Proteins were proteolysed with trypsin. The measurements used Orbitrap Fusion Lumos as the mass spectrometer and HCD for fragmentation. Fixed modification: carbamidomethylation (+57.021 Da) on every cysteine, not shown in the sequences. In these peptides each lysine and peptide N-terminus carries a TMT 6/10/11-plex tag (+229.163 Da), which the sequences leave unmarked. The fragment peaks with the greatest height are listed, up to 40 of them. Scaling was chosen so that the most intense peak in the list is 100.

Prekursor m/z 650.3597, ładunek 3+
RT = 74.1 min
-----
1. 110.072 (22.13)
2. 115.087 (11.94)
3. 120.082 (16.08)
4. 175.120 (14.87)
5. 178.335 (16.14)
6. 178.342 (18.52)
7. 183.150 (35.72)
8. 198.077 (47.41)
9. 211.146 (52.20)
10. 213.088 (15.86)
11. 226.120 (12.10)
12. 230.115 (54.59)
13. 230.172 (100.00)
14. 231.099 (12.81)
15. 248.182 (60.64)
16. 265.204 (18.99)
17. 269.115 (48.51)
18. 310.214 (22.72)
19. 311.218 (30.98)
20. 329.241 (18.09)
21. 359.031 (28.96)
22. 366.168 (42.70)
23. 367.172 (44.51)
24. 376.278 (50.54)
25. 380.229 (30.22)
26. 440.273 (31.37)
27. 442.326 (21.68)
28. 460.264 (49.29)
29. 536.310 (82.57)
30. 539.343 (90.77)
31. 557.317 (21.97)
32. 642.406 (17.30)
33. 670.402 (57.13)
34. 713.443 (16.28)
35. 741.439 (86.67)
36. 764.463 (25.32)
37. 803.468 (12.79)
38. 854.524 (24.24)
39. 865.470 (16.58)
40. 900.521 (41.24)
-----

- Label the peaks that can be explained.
  376.278 [y1 +K], 536.310 [y2 +C], 865.470 [y5 +TDI], 460.264 [b2 +TE], 557.317 [b3 +P], 670.402 [b4 +L], 741.439 [b5 +A], 854.524 [b6 +L], 642.406 [a4], 713.443 [a5], 230.172 [intact tag]

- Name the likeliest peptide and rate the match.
  TEPLALTETDICK
Confidence: 0.99

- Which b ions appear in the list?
  b2, b3, b4, b5 and b6.